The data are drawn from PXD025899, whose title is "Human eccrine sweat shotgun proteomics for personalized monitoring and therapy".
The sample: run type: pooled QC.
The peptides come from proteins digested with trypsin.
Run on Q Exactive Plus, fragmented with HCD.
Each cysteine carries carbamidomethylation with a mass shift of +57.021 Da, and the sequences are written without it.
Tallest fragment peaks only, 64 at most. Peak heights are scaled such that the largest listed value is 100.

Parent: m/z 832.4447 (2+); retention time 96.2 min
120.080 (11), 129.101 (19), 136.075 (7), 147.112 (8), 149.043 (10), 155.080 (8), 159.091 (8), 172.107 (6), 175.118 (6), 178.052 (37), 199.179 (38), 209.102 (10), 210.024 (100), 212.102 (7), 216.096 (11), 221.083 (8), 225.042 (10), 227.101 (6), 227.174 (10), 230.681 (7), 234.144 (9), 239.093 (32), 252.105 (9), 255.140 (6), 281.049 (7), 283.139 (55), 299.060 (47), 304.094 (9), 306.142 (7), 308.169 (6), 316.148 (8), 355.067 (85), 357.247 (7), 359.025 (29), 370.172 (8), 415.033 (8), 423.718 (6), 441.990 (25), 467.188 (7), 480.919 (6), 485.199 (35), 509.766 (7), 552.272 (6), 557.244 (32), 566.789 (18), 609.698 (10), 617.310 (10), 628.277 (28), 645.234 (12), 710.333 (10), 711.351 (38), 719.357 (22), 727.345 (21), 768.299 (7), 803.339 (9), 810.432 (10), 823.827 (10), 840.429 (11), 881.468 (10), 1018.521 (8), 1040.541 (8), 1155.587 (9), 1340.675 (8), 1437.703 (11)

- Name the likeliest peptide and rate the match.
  {"LLPGQSDLLVAHNTW": "confident"}

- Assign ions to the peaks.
  Imm-W 159.091; a2 199.179; b2 227.174; int. PGQ 283.139; y2 306.142; int. VAH 308.169; int. SDL 316.148; int. PGQS 370.172; int. PGQSD 485.199; y4 557.244; y5 628.277; y6-NH3 710.333; y13 2+ 719.357; y6 727.345; y7 840.429; y10 1155.587; y13 1437.703